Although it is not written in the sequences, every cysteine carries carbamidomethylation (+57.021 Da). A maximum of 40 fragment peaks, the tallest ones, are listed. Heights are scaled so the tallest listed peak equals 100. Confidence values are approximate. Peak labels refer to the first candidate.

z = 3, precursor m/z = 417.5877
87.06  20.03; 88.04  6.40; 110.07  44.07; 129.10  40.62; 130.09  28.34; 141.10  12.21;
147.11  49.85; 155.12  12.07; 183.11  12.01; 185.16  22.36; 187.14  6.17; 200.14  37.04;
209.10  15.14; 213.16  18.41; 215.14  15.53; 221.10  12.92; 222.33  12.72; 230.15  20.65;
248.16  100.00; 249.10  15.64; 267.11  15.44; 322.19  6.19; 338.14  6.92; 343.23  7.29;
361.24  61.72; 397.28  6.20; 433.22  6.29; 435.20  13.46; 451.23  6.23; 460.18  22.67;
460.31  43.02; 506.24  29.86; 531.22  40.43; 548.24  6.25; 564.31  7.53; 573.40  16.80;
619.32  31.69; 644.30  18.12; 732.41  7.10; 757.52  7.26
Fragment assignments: 147.11 = y1, 248.16 = y2, 361.24 = y3, 460.31 = y4, 573.40 = y5, 757.52 = y7, 129.10 = y1-18, 130.09 = y1-17, 230.15 = y2-18, 343.23 = y3-18, 548.24 = b5-17, 87.06 = a1, 200.14 = a2, 185.16 = internal LV-28, 187.14 = internal LT-28, 209.10 = internal HA, 213.16 = internal LV, 215.14 = internal LT, 249.10 = internal EH-18, 267.11 = internal EH, 322.19 = internal HAL, 338.14 = internal EHA, 397.28 = internal ALLV, 451.23 = internal LEHA, 110.07 = immonium H
Best hit: NLEHALLVLTK, 99%
Modified residues: none
Elemental formula: C57H99N15O16
Theoretical neutral mass: 1249.7394 Da
Backbone bonds with an ion: 6 of 10
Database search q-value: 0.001
From protein: Cyclic di-AMP receptor B (darB, O31698)
Protein positions: 32-42
Taxon: Bacillus subtilis
Cleavage: one end was not made by the enzyme

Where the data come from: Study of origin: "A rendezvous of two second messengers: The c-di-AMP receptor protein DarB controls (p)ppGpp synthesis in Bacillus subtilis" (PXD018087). Species sampled: Bacillus subtilis subsp. subtilis str. 168. Proteins were subjected to digestion with trypsin. Fragmentation type: HCD.